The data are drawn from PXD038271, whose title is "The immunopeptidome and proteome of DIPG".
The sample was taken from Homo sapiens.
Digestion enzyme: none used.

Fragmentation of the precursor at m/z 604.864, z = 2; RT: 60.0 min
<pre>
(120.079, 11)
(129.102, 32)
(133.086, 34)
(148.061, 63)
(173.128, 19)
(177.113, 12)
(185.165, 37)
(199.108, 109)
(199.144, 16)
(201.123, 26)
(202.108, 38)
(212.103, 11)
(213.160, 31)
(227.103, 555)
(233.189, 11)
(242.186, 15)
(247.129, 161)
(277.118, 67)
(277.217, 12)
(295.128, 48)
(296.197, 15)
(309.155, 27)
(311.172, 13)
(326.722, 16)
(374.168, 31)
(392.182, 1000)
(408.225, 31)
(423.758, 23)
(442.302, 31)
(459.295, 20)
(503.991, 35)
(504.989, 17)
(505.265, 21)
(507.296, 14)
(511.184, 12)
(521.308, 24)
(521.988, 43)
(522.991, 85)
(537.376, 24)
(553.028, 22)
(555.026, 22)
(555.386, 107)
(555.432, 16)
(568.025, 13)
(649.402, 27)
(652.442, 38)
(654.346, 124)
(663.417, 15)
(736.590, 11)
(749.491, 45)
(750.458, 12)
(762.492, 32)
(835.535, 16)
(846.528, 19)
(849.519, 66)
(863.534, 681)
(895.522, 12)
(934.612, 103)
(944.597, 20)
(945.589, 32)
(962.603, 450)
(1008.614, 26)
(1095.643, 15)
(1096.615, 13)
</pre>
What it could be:
1. LSLKLPPNVVE (confident, 99%)
PTMs: none | Formula: C56H97N13O16 | Theoretical neutral mass: 1207.7176 Da | Cleavages seen: 10 of 10 | Neutral mass: 1207.713 Da | Stretches of unproven order: none
Fragment ions: {"863.534": "b8", "962.603": "b9", "247.129": "y2", "654.346": "y6", "555.386": "b5", "934.612": "a9", "148.061": "y1", "749.491": "b7", "652.442": "b6", "442.302": "b4", "408.225": "internal PPNV", "309.155": "internal PPN", "1008.614": "y9", "201.123": "b2", "537.376": "b5-18", "423.758": "b8-17^2", "944.597": "b9-18", "173.128": "a2", "326.722": "b6^2", "835.535": "a8", "199.144": "internal VV", "296.197": "b3-18", "242.186": "internal LK", "1095.643": "y10", "507.296": "internal PPNVV", "311.172": "internal PNV", "895.522": "y8", "212.103": "internal PN"}